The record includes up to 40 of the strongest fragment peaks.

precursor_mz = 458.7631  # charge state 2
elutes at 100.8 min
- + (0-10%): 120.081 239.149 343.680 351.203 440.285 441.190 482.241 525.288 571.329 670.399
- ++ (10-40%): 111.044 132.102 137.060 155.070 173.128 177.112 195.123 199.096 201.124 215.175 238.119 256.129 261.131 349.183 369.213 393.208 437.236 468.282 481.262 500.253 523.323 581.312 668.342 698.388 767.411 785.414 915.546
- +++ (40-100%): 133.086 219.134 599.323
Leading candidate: VPASLMVSL
Match probability: 0.99
Modified residues: none
Monoisotopic mass: 915.5099 Da
Precursor mass error: +1.9 ppm
Backbone bonds with an ion: 4 of 8
Organism: Homo sapiens
Order not fixed by the main ion series: V1-L5
Fragment assignments: 132.102 [y1], 201.124 [y2-H2O], 219.134 [y2], 238.119 [PAS-H2O internal], 256.129 [PAS internal], 369.213 [PASL internal], 440.285 [a5], 468.282 [b5], 500.253 [PASLM internal], 571.329 [a6], 581.312 [b6-H2O], 599.323 [b6], 670.399 [a7], 698.388 [b7], 767.411 [b8-H2O]

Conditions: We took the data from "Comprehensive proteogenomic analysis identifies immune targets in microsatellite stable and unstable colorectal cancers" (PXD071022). The biological source of the sample is Homo sapiens. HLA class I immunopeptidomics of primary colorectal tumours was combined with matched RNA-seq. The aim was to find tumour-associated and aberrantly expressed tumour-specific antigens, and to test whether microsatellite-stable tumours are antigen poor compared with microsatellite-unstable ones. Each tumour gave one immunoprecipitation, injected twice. Recorded for this sample: material: primary tumor tissue (colon); clinical group: mucinous adenocarcinoma; extract: HLA class I peptides (W6/32 immunoprecipitation). No protease step here; the peptides were measured undigested. Instrument: Orbitrap Ascend.